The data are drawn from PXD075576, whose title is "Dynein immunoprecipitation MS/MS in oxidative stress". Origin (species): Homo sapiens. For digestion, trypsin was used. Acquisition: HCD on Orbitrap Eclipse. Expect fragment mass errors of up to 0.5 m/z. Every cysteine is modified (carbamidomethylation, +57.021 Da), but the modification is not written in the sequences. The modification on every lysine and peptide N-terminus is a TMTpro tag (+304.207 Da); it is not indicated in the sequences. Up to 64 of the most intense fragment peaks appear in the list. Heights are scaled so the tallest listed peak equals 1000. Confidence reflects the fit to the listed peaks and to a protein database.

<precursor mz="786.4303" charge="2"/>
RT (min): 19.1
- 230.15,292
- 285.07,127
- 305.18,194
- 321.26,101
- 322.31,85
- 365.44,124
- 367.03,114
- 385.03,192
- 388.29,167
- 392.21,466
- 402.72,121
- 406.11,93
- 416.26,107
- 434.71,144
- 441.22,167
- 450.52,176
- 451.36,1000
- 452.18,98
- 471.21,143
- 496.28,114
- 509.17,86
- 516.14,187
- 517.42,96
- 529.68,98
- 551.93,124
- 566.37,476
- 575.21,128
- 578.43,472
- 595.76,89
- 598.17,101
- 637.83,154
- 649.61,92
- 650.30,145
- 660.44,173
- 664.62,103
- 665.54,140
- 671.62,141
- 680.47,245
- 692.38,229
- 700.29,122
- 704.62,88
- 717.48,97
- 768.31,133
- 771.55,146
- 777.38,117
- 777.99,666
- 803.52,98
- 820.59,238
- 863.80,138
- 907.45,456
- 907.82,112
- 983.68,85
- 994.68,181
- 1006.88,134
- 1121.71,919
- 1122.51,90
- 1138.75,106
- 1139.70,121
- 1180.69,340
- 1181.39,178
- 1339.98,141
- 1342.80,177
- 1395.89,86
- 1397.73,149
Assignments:
y(1)+ +K: 451.36
y(2)+ +D: 566.37
y(3)+ +V: 665.54
y(6)+ +NQS: 994.68
y(8)+ +GE: 1180.69
b(1)+ +S: 392.21
b(3)+ +GE: 578.43
b(4)+ +N: 692.38
b(5)+ +Q: 820.59
b(6)+ +S: 907.45
b(8)+ +VD: 1121.71
b(5)-NH3+: 803.52
p-H2O++: 777.38
y(1)+ isotope: 452.18
First choice: SGENQSVDK, 99%
PTMs: only the fixed ones
Molecular formula: C53[13C]14H112N14[15N]4O24
Calculated monoisotopic mass: 1570.8448 Da
Share of listed intensity explained: 42%
Bond coverage: 7 of 8
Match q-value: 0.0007
Protein match: FMR1-interacting protein NUFIP2 (NUFIP2, Q7Z417)
Precursor neutral mass: 1570.846 Da